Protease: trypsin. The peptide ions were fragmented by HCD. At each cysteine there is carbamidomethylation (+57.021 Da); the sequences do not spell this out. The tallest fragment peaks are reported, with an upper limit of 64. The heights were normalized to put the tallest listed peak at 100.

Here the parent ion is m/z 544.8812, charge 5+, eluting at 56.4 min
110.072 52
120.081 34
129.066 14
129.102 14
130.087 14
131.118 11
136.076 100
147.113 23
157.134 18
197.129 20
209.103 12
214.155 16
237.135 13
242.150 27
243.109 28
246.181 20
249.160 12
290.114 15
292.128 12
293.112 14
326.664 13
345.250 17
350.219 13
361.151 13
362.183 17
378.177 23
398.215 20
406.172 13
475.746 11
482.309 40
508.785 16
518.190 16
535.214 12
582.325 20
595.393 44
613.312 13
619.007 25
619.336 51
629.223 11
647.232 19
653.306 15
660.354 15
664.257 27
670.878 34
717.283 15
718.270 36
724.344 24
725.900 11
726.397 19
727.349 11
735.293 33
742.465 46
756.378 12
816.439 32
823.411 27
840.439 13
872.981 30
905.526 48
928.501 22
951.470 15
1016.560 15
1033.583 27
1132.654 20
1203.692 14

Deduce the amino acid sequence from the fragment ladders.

In neutral form, the 5+ precursor at m/z 544.8812 has a mass of 2719.370 Da.

Reading the y ions from the C-terminus, with water plus a proton (19.018) as the start:
y1 147.113: +128.095 = K
y2 246.181: +99.068 = V
y3 345.250: +99.069 = V
y4 482.309: +137.059 = H
y5 595.393: +113.084 = L/I
y6 742.465: +147.072 = F
y7 905.526: +163.061 = Y
y8 1033.583: +128.057 = Q
y9 1132.654: +99.071 = V
y10 1203.692: +71.038 = A
Step from the final y ion to the whole peptide (MH+): 1516.68 = a gap of unknown composition

The b-ion series, read from the N-terminus, with a start of 1.007 (one proton):
b(n) 129.066: +128.059 = a gap that may be Q, or A + G (this step gives no order)
b(n) 243.109: +114.043 = N
b(n) 406.172: +163.063 = Y
b(n) 535.214: +129.042 = E
b(n) 664.257: +129.043 = E
b(n) 735.293: +71.036 = A

From b 735.293, y 1203.692 and the neutral mass: 782.40 = a gap of unknown composition

Sequence with mass gaps: {128.059}NYEEA{782.40}AVQYFLHVVK. L = Leu or Ile.

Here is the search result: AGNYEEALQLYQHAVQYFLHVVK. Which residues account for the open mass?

AG weighs 128.059, for the gap of 128.059.
LQLYQH weighs 782.408, for the gap of 782.40.
Whole peptide: calculated 2719.376 Da, measured 2719.370.

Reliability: confident, 99%
Peak assignments: 136.076 -> imm Y; 110.072 -> imm H; 905.526 -> y7; 742.465 -> y6; 595.393 -> y5; 482.309 -> y4; 718.270 -> b7-NH3; 120.081 -> imm F; 670.878 -> y11²⁺; 735.293 -> b7; 816.439 -> y13²⁺; 872.981 -> y14²⁺; 243.109 -> b3; 664.257 -> b6; 1033.583 -> y8; 242.150 -> internal-LQ; 147.113 -> y1; 378.177 -> a4; 928.501 -> y15-NH3²⁺; 582.325 -> y14³⁺; 246.181 -> y2; 1132.654 -> y9; 726.397 -> y12-NH3²⁺; 647.232 -> b6-NH3; 345.250 -> y3; 214.155 -> internal-LQ-CO; 508.785 -> y8-NH3²⁺; 518.190 -> b5-NH3; 1016.560 -> y8-NH3; 717.283 -> b7-H2O; 293.112 -> internal-YE; 129.066 -> b2; 130.087 -> y1-NH3; 1203.692 -> y10; 129.102 -> y1-H2O; 406.172 -> b4; 350.219 -> internal-LHV; 237.135 -> internal-HV; 535.214 -> b5; 209.103 -> internal-HA; 292.128 -> internal-YQ